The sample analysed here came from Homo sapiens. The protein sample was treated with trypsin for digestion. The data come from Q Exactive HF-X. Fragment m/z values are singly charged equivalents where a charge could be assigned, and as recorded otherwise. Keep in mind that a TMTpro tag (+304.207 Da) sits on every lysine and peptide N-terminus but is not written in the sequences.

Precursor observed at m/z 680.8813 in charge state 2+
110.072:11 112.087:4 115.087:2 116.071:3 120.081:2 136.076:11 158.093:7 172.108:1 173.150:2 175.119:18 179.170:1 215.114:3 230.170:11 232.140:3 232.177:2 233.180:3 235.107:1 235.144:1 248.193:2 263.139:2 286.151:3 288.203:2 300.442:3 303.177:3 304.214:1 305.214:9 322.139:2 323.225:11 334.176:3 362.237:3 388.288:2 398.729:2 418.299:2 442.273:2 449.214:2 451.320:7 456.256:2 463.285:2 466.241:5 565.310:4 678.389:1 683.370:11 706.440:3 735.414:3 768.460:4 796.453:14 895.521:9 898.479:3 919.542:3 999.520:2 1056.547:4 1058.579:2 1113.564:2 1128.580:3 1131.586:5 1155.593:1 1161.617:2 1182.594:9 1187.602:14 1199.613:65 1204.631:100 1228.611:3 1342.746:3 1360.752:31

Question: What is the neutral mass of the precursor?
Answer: The calculation (m/z − 1.00728) × 2 returns 1359.748 Da.

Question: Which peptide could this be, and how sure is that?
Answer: GTYGIVYAGR (secure, 99%)

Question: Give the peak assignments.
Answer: 175.119 is y1 +R | 232.140 is y2 +G | 303.177 is y3 +A | 466.241 is y4 +Y | 565.310 is y5 +V | 678.389 is y6 +I | 735.414 is y7 +G | 898.479 is y8 +Y | 999.520 is y9 +T | 362.237 is b1 +G | 463.285 is b2 +T | 683.370 is b4 +YG | 796.453 is b5 +I | 895.521 is b6 +V | 1058.579 is b7 +Y | 158.093 is y1-NH3 | 215.114 is y2-NH3 | 286.151 is y3-NH3 | 449.214 is y4-NH3 | 768.460 is a5 | 1360.752 is precursor | 322.139 is TYG internal | 334.176 is YGI internal | 112.087 is R-NH3 immonium | 136.076 is Y immonium | 305.214 is whole tag

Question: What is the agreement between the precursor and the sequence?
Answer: From the calculated m/z, 680.8808, an error of +0.7 ppm follows.

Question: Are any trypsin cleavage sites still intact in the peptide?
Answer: None were missed.

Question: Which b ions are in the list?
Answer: b1, b2, b4, b5, b6 and b7.